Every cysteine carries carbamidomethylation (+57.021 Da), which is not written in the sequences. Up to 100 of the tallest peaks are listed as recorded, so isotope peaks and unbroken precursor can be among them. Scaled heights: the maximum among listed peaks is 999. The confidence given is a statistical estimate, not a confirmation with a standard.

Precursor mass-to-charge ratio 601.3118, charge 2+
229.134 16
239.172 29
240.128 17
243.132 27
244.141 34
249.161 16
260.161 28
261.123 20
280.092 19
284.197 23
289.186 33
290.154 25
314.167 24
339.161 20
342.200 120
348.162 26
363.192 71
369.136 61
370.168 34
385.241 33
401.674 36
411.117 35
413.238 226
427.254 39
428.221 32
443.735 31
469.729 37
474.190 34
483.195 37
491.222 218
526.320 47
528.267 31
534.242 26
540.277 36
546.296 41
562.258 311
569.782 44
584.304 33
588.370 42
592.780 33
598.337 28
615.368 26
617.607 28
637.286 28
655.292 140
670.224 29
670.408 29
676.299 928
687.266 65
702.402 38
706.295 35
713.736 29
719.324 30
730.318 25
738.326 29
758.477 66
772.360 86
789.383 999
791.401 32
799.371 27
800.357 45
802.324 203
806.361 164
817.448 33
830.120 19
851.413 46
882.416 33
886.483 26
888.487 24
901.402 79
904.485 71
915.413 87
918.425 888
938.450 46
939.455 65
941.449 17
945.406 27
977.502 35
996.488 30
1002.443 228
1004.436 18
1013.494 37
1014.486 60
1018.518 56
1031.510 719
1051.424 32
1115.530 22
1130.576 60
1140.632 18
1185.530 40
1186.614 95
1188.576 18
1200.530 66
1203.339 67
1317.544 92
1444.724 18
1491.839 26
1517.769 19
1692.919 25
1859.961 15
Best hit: AVLELNASNDR, very strong
Molecular formula: C49H84N16O19
Monoisotopic mass: 1200.6099 Da
Bond coverage: 7 of 10
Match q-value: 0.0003
Protein: Replication factor C subunit 2 (Rfc2, Q9WUK4)
Observed mass: 1200.609 Da
Termini: one end was not made by the enzyme
Residues the ladder does not order: S8-R11
Ions assigned: 491.222 (y(4)) | 562.258 (y(5)) | 676.299 (y(6)) | 789.383 (y(7)) | 918.425 (y(8)) | 1031.510 (y(9)) | 1130.576 (y(10)) | 284.197 (b(3)) | 413.238 (b(4)) | 526.320 (b(5)) | 474.190 (y(4)-NH3) | 772.360 (y(7)-NH3) | 901.402 (y(8)-NH3) | 1013.494 (y(9)-H2O) | 1014.486 (y(9)-NH3) | 385.241 (a(4)) | 243.132 (internal-LE) | 342.200 (internal-VLE)

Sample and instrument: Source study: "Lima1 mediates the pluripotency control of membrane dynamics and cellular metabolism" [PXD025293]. Source species: Mus musculus. Digestion enzyme: trypsin. Acquired on timsTOF Pro. Peaks come from MaxQuant's processed lists, in which most multiply charged fragments are given as 1+.